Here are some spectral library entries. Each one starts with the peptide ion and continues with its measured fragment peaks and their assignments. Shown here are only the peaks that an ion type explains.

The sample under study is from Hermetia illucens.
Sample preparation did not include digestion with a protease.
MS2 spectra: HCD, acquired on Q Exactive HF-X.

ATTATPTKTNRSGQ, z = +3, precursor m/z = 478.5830
101.07 7 immonium Q
129.07 16 y1-H2O
130.05 10 y1-NH3
145.10 100 a2
147.08 12 y1
155.08 15 b2-H2O
171.11 20 int. TP-CO
173.09 89 b2
181.10 6 int. TP-H2O
199.11 17 int. TP
230.15 9 int. TK
256.13 26 b3-H2O
274.14 7 b3
387.20 9 y7-NH3^2+
395.71 17 y7^2+
437.23 22 y8-H2O^2+
446.24 12 y8^2+
485.76 11 y9-H2O^2+
494.76 97 y9^2+
536.28 14 y10-H2O^2+
545.29 44 y10^2+
561.27 19 y5
571.80 20 y11-H2O^2+
580.80 13 y11^2+
622.32 11 y12-H2O^2+
631.33 31 y12^2+
662.32 60 y6
790.41 32 y7
891.46 19 y8
988.52 52 y9
Confidence: 0.99